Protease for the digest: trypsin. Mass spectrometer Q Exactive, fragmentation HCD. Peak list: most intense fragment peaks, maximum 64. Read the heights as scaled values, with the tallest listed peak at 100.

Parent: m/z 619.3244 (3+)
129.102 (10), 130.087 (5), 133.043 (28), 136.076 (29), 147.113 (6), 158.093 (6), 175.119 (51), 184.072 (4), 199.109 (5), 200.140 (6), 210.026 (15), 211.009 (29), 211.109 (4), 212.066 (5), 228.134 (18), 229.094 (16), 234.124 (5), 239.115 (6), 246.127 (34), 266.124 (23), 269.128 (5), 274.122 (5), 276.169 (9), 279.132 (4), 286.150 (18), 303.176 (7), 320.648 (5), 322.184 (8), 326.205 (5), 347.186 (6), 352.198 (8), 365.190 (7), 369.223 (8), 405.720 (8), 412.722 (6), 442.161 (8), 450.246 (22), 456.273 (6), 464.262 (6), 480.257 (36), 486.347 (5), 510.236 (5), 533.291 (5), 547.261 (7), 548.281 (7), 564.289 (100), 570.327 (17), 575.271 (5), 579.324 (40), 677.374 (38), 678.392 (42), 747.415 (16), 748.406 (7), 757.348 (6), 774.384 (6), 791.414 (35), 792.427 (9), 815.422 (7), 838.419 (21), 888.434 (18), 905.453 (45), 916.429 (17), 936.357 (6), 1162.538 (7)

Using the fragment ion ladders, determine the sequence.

The precursor has m/z 619.3244 and charge 3+, which gives a neutral mass of 1854.951 Da.

The y ions, taken from the C-terminus, build up from water plus a proton (19.018):
y1 175.119: +156.101 = R
y2 303.176: +128.057 = Q
y3 450.246: +147.070 = F
y4 564.289: +114.043 = N
y5 677.374: +113.085 = L/I
y6 791.414: +114.040 = N
y7 905.453: +114.039 = N
Gap between the last y ion and the whole peptide (MH+): 950.51 = a gap (residues unknown)

b ions read from the N-terminal end; the starting point is a proton (1.007):
b 352.198: +351.191 = a gap (residues unknown)
b 480.257: +128.059 = Q
b 579.324: +99.067 = V
b 678.392: +99.068 = V
b 838.419: +160.027 = C(+57.02)

Given the precursor mass, the b ion at 838.419 and the y ion at 905.453 break bonds that are 113.09 apart: L/I

That gives [gap 351.191]QVVC[+57.0215]LNNLNFQR; these steps do not settle the rest. Each L may be isoleucine.

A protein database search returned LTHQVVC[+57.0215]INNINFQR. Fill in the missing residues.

- LTH: calculated 351.191, observed 351.191
The peptide's calculated mass is 1854.952 Da.

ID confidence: 0.99
Fragment matches: imm. C(cam) 133.043, y1-NH3+ 158.093, y1+ 175.119, internal QV-CO 200.140, internal QV 228.134, internal NN 229.094, internal TH 239.115, internal C[+57.0215]I-CO 246.127, internal HQ 266.124, internal C[+57.0215]I 274.122, y2-NH3+ 286.150, y2+ 303.176, b3+ 352.198, internal HQV 365.190, y3+ 450.246, internal HQVV 464.262, b4+ 480.257, y4-NH3+ 547.261, y4+ 564.289, b5+ 579.324, y5+ 677.374, b6+ 678.392, y6-NH3+ 774.384, y6+ 791.414, b7+ 838.419, y7-NH3+ 888.434, y7+ 905.453